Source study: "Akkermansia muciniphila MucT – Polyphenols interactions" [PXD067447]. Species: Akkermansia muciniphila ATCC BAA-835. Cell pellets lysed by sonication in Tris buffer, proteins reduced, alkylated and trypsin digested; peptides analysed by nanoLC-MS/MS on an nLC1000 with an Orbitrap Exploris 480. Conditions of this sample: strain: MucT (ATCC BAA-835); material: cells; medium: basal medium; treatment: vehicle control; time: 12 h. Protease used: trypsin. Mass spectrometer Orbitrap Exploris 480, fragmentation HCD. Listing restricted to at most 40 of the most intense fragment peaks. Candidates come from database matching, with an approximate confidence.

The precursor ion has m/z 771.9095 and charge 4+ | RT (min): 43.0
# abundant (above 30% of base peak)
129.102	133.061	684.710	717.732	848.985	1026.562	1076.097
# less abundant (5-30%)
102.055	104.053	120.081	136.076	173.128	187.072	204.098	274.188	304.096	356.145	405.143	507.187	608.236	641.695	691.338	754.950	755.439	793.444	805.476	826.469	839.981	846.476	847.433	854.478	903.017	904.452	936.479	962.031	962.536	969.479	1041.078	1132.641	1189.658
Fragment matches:
E immonium 102.055
M immonium 104.053
y1 133.061
y2-NH3 187.072
y2 204.098
MGD internal 304.096
PEE internal 356.145
TMGD internal 405.143
y5 507.187
y6 608.236
b18+++ 641.695
b19+++ 684.710
b20+++ 717.732
b14++ 754.950
b22+++ 793.444
b15++ 805.476
b23+++ 826.469
b16-H2O++ 839.981
b16++ 848.985
b18++ 962.031
b18++ isotope 962.536
b19++ 1026.562
b20++ 1076.097
b21++ 1132.641
b22++ 1189.658
Rank 1: TLREDGVRKVLAGLTSPEEVLNVTMGDAN, 0.90
PTMs: none
Elemental formula: C130H222N38O46S
Theoretical neutral mass: 3083.5921 Da
Share of listed intensity explained: 70%
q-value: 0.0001
Species: Akkermansia muciniphila
Precursor neutral mass: 3083.609 Da
Order taken from the database: T1-L14, P17-E18, M25-D27